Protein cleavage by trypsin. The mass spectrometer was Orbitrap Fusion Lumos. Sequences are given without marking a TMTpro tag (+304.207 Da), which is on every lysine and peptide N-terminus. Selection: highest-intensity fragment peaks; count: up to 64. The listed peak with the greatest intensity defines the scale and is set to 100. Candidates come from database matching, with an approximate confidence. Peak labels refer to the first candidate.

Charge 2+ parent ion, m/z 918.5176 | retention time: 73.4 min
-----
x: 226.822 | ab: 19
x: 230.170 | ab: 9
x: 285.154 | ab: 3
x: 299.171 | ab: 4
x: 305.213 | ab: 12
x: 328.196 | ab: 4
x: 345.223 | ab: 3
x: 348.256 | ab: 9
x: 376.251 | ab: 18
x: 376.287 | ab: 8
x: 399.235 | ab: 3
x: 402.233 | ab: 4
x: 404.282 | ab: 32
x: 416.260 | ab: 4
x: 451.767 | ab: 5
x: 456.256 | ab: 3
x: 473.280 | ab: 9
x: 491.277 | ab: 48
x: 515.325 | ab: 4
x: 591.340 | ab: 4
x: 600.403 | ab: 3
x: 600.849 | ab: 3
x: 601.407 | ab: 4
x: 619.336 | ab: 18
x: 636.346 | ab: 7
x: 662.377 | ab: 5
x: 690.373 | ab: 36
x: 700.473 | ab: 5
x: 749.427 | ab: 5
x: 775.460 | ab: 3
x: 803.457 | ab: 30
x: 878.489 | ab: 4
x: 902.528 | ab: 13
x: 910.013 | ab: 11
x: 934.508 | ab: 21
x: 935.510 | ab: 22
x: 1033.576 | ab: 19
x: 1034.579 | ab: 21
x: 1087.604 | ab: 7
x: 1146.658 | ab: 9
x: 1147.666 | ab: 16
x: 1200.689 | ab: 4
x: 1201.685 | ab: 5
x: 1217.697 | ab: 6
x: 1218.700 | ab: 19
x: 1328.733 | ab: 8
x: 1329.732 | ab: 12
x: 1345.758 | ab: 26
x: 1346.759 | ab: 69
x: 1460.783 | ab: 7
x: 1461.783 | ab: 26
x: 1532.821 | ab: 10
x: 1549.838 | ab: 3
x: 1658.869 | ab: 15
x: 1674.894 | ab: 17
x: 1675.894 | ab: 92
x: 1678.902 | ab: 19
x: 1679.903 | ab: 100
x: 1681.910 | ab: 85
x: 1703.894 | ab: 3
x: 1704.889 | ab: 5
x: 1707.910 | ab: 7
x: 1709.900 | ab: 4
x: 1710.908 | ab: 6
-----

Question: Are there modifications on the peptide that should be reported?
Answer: Nope.

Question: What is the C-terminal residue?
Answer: Arginine, symbol R.

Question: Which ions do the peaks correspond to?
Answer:
285.154 int. VGQ
299.171 int. GQL
305.213 cleaved tag
328.196 y3-NH3
345.223 y3
348.256 a1
376.251 b1
399.235 y4-NH3
416.260 y4
456.256 y5-NH3
473.280 y5
491.277 b2
591.340 a3
619.336 b3
636.346 y6
662.377 a4
690.373 b4
749.427 y7
775.460 a5
803.457 b5
902.528 b6
934.508 y9
935.510 y9 isotope
1033.576 y10
1034.579 y10 isotope
1087.604 b8
1146.658 y11
1200.689 b9
1201.685 b9 isotope
1217.697 y12
1328.733 y13-NH3
1329.732 y13-NH3 isotope
1345.758 y13
1460.783 y14

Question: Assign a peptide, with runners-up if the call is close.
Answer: ADQAIVGQLYGAGIR
Estimated confidence: high
Runners-up: nothing close